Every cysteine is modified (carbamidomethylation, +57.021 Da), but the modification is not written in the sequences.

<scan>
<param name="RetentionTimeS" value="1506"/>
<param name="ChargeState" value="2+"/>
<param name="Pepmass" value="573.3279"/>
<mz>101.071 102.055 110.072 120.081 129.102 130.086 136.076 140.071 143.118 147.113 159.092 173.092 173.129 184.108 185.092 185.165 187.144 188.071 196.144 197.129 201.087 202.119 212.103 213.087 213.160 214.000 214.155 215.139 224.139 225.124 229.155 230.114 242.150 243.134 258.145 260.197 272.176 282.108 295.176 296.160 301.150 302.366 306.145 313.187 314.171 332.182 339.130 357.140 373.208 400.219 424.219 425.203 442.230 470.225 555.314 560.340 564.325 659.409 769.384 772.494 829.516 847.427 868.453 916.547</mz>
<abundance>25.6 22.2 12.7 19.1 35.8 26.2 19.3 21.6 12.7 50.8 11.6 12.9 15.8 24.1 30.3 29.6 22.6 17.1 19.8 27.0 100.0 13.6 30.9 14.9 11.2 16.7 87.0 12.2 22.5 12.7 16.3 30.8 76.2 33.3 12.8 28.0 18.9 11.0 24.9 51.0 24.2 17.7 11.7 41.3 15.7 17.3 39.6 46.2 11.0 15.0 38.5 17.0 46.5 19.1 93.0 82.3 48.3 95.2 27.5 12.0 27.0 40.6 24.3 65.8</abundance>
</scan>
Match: QTSGLVSNVIK
Conf.: 0.90
Mods: none; Molecular formula: C49H88N14O17; Theoretical neutral mass: 1144.6452 Da; Precursor error: -3.4 ppm; Cleavages seen: 7 of 10
Assigned peaks:
a1: 101.07
y1-H2O: 129.10
y1-NH3: 130.09
y1: 147.11
a2: 202.12
b2-H2O: 212.10
b2-NH3: 213.09
b2: 230.11
internal SGL: 258.15
y2: 260.20
internal VSN: 301.15
b4-NH3: 357.14
internal VSNV: 400.22
b5-NH3: 470.23
y5: 560.34
precursor-H2O 2+: 564.33
y6: 659.41
b8-H2O: 769.38
y7: 772.49
y8: 829.52
b9-H2O: 868.45
y9: 916.55

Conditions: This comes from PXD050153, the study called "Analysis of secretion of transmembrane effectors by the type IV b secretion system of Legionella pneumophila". Taxonomy: Legionella pneumophila. Digestion: trypsin. The fragmentation method was HCD, and the measurements were made on Q Exactive.